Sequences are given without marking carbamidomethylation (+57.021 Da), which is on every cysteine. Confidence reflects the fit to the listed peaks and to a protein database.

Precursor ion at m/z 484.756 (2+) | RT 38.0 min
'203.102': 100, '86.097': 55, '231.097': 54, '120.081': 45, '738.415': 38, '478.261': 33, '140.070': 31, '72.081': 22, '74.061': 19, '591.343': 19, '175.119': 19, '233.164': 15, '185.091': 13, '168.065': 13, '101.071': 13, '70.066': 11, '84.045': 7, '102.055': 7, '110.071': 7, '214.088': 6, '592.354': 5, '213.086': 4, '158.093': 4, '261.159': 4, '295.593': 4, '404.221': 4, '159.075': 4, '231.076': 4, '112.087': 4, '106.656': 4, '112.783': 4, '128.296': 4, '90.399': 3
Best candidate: TEFLTTTR, probability 0.99
Molecular formula: C42H69N11O15 | Share of listed intensity explained: 74%
Peak labels:
- a1, 74.061
- immonium E-H2O, 84.045
- immonium L/I, 86.097
- immonium E, 102.055
- immonium R-NH3, 112.087
- immonium F, 120.081
- y1-NH3, 158.093
- y1, 175.119
- a2, 203.102
- b2-H2O, 213.086
- b2, 231.097
- internal-FL-CO, 233.164
- internal-FL, 261.159
- y4, 478.261
- y5, 591.343
- y6, 738.415

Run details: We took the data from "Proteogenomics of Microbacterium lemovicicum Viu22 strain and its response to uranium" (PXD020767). Sample species: Microbacterium sp. LEw-1055. Sample conditions: strain: Viu22. Protein cleavage by trypsin. Data acquired on Q Exactive HF.